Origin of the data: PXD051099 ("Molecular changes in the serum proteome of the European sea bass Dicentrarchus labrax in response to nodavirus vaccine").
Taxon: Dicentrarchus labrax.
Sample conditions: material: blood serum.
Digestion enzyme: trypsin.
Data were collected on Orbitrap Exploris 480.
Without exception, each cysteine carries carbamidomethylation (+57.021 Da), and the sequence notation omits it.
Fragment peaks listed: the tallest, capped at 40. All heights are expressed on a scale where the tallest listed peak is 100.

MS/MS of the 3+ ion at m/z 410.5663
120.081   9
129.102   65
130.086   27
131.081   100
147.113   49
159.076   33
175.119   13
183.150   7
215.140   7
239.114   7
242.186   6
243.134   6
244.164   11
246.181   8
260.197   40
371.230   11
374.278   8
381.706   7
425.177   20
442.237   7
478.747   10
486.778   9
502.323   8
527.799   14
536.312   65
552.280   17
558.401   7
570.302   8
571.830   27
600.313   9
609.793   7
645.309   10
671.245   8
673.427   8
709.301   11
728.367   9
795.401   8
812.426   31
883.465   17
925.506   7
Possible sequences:
1) SAVRGEQLEIK (about even)
2) SAVRGEQIEIK (about even)
Interpreted peaks for the leading candidate:
120.081   9 unassigned
129.102   65 y1-H2O+
130.086   27 y1-NH3+
131.081   100 a2+
147.113   49 y1+
159.076   33 b2+
175.119   13 unassigned
183.150   7 unassigned
215.140   7 LE-CO internal
239.114   7 unassigned
242.186   6 y2-H2O+
243.134   6 LE internal
244.164   11 unassigned
246.181   8 unassigned
260.197   40 y2+
371.230   11 y3-H2O+
374.278   8 unassigned
381.706   7 unassigned
425.177   20 unassigned
442.237   7 unassigned
478.747   10 unassigned
486.778   9 y8++
502.323   8 y4+
527.799   14 y9-NH3++
536.312   65 y9++
552.280   17 unassigned
558.401   7 unassigned
570.302   8 unassigned
571.830   27 y10++
600.313   9 b6+
609.793   7 unassigned
645.309   10 unassigned
671.245   8 unassigned
673.427   8 unassigned
709.301   11 unassigned
728.367   9 b7+
795.401   8 unassigned
812.426   31 unassigned
883.465   17 unassigned
925.506   7 unassigned